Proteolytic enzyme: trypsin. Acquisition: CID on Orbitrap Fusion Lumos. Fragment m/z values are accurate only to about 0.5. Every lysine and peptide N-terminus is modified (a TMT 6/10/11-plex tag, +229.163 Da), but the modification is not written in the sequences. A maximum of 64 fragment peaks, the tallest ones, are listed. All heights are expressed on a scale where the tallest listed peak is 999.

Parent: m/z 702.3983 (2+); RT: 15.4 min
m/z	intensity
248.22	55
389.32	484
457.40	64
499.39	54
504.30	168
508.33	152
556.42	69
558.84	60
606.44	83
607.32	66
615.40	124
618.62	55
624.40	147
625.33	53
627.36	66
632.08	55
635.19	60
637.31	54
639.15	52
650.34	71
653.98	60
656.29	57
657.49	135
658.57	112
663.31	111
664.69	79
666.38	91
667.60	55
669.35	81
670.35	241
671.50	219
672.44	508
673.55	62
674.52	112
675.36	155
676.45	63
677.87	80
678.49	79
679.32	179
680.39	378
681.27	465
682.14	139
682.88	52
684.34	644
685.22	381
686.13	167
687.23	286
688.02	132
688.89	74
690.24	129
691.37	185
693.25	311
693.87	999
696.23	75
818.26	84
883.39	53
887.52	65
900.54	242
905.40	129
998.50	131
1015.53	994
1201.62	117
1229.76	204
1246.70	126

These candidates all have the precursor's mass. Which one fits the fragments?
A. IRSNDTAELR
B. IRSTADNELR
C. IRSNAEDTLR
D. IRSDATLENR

Candidate C, IRSNAEDTLR. Count of matched b and y ions: 6 for A, 7 for B, 11 for C and 6 for D.

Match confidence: very high
Matched peaks: y3 = 389.32; y4 = 504.30; y8 = 905.40; b2 = 499.39; b6 = 900.54; b7 = 1015.53; b7^2 = 508.33; b8^2 = 558.84; b9 = 1229.76; y8-H2O = 887.52; b7-NH3 = 998.50; a4 = 672.44; b9^2 or y5-H2O = 615.40; p-H2O^2 = 693.87